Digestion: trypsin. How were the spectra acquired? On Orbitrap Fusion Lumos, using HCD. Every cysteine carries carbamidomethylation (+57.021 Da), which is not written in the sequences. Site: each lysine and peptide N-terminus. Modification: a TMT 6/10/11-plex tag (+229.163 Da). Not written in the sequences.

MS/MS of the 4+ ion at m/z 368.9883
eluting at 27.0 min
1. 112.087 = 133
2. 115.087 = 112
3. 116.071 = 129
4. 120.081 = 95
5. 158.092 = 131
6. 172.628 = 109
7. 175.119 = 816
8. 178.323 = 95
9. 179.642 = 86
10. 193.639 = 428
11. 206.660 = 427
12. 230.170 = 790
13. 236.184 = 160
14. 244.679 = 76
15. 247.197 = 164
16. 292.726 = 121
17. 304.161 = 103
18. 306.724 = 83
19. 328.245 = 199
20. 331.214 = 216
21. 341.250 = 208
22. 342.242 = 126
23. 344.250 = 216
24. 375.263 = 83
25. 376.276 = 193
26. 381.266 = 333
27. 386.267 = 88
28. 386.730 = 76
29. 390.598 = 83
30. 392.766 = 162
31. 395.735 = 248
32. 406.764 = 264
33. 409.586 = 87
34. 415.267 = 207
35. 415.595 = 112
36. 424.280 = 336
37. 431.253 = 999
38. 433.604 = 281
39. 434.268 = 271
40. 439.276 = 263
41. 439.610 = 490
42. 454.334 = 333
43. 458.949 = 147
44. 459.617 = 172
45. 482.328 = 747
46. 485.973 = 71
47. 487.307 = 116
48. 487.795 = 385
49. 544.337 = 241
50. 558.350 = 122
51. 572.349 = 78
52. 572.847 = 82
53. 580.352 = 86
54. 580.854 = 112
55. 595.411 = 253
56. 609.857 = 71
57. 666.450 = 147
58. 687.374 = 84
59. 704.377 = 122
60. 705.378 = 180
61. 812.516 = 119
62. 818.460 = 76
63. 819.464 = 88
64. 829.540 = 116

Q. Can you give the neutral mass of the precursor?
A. Taking the proton mass 1.00728 off the m/z and then multiplying by 4 gives 1471.924 Da.

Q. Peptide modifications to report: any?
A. No, nothing to report.

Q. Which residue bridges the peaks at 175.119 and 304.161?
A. Gap of 129.042 observed, consistent with residue mass 129.043 for glutamate (E).

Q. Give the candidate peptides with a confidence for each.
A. RLLAEKER 0.99

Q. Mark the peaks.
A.
| m/z | ion |
|---|---|
| 175.119 | y1 |
| 304.161 | y2 |
| 331.214 | y3^2+ |
| 395.735 | y4^2+ |
| 431.253 | y5^2+ |
| 487.795 | y6^2+ |
| 544.337 | y7^2+ |
| 386.267 | b1 |
| 193.639 | b1^2+ |
| 306.724 | b3^2+ |
| 342.242 | b4^2+ |
| 812.516 | b5 |
| 406.764 | b5^2+ |
| 390.598 | b6^3+ |
| 158.092 | y1-17 |
| 386.730 | y4-18^2+ |
| 482.328 | b2-17 |
| 595.411 | b3-17 |
| 666.450 | b4-17 |
| 487.307 | internal-EK |
| 112.087 | imm R-17 |
| 230.170 | whole tag |

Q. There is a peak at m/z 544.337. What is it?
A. m/z 544.337 is assigned as y7^2+, that is, the last 7 residues (LLAEKER), charge 2+.

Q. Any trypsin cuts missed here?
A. 2 left uncut: after R1 and K6.

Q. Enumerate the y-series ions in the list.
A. y1, y2, y3, y4, y5, y6 and y7.

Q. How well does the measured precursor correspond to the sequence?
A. Theoretical m/z = 368.9883, thus error = 0.0 ppm.